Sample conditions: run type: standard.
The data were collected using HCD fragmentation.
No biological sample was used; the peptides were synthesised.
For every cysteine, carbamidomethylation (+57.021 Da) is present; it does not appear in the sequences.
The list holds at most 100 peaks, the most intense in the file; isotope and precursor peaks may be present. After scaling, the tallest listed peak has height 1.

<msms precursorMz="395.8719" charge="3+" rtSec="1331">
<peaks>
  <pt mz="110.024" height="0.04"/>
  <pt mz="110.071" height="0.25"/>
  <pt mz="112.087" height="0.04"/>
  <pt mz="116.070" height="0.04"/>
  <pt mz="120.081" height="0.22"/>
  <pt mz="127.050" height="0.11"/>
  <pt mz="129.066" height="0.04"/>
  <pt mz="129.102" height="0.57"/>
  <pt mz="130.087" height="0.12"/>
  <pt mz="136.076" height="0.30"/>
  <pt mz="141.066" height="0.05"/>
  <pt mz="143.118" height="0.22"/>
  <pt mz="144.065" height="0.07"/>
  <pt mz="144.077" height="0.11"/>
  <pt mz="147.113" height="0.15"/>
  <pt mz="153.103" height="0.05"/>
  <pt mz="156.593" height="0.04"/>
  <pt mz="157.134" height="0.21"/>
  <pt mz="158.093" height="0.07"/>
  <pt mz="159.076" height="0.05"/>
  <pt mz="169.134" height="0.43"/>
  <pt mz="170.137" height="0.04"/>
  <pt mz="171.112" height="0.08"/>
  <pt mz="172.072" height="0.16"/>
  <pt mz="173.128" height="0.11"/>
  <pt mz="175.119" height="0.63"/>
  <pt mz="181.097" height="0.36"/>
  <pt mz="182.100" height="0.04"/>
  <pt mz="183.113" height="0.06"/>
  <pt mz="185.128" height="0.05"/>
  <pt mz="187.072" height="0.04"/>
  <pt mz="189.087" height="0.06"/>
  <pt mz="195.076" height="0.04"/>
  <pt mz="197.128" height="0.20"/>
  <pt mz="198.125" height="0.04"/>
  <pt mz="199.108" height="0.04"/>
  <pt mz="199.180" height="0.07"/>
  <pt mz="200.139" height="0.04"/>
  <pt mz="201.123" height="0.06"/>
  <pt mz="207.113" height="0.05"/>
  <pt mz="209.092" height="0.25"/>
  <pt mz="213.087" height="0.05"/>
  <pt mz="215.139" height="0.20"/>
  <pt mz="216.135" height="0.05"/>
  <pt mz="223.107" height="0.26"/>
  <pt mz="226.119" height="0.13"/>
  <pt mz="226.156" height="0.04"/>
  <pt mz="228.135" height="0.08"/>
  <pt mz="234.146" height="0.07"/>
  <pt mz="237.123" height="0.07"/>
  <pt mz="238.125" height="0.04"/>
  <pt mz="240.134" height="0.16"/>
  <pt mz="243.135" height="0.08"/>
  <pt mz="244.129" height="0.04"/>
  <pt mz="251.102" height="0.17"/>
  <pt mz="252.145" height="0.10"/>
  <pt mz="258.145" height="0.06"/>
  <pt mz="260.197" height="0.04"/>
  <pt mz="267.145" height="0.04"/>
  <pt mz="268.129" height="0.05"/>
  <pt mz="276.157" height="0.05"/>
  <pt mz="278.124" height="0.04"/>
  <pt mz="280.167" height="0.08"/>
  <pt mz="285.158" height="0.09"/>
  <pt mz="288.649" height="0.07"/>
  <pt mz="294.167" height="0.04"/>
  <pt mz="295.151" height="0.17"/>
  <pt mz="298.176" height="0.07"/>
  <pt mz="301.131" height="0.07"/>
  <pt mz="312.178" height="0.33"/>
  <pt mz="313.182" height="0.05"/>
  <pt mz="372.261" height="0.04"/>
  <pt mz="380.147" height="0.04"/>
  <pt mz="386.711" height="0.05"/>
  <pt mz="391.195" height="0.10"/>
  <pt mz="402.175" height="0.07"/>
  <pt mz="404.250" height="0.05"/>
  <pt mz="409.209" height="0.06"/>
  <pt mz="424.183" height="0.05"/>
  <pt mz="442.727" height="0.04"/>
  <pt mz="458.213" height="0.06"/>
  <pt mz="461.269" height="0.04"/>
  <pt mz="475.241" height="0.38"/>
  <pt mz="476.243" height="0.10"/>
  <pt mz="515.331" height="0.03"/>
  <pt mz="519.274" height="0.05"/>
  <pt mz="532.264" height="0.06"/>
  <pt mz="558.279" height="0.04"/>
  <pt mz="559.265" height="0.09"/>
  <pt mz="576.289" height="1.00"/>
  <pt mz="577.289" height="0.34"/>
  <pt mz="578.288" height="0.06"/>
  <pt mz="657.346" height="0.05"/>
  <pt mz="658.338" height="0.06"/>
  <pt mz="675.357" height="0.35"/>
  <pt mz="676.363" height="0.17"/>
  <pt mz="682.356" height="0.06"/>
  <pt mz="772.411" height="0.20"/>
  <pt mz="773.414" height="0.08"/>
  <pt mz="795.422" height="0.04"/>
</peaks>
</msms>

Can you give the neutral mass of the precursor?
1184.594 Da, calculated as (m/z − 1.00728) × 3.

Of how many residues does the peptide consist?
The peptide is 10 residues long.

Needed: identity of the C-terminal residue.
R, arginine.

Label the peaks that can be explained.
175.12 is y(1), 312.18 is y(2), 156.59 is y(2)^2+, 475.24 is y(3), 576.29 is y(4), 288.65 is y(4)^2+, 675.36 is y(5), 772.41 is y(6), 386.71 is y(6)^2+, 172.07 is b(2), 285.16 is b(3), 158.09 is y(1)-17, 294.17 is y(2)-18, 295.15 is y(2)-17, 458.21 is y(3)-17, 558.28 is y(4)-18, 559.27 is y(4)-17, 657.35 is y(5)-18, 658.34 is y(5)-17, 267.15 is b(3)-18, 268.13 is b(3)-17, 144.08 is a(2), 143.12 is internal-GL-28, 169.13 is internal-PV-28, 171.11 is internal-GL, 173.13 is internal-VT-28, 183.11 is internal-VT-18, 197.13 is internal-PV, 201.12 is internal-VT, 215.14 is internal-LE-28, 243.14 is internal-LE, 280.17 is internal-PVT-18, 298.18 is internal-PVT, 301.13 is internal-YH, 402.18 is internal-TYH, 110.07 is imm. H, 112.09 is imm. R-17, 136.08 is imm. Y, 170.14 is internal-PV-28 M+1, 313.18 is y(2) M+1, 476.24 is y(3) M+1, 577.29 is y(4) M+1, 578.29 is y(4) M+2, 676.36 is y(5) M+1, 773.41 is y(6) M+1

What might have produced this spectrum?
NGLEPVTYHR - firm, 99%